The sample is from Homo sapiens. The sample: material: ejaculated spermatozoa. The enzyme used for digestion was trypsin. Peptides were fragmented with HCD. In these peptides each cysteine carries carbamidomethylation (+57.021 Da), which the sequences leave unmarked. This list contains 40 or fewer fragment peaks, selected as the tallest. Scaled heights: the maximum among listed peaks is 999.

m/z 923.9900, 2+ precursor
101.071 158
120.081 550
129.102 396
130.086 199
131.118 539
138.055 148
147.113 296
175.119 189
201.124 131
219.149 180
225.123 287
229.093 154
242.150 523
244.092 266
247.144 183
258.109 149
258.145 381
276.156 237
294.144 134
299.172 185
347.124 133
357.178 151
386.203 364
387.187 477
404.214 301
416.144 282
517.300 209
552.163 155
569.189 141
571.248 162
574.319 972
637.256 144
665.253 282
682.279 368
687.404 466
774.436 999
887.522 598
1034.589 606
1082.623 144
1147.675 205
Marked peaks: 147.11 y1 +K, 276.16 y2 +E, 404.21 y3 +Q, 517.30 y4 +L, 574.32 y5 +G, 687.40 y6 +L, 774.44 y7 +S, 887.52 y8 +L, 1034.59 y9 +F, 1147.68 y10 +L, 242.15 b2 +IQ, 357.18 b3 +D, 129.10 y1-H2O, 130.09 y1-NH3, 258.15 y2-H2O, 386.20 y3-H2O, 387.19 y3-NH3, 225.12 b2-NH3, 682.28 b6-NH3, 201.12 LS internal, 229.09 NN internal, 244.09 QD internal, 258.11 QE internal, 299.17 GLQ internal, 101.07 immonium Q, 120.08 immonium F
Likeliest peptide: IQDNNNLFLSLGLQEK as its M+1 isotope
Confidence: 90%
Monoisotopic mass: 1844.9632 Da | Source protein: Transmembrane and coiled-coil domain-containing protein 2 (TMCO2, Q7Z6W1) | Position in protein: 113-128 | Organism: Homo sapiens | Neutral mass: 1845.965 Da (M+1 peak)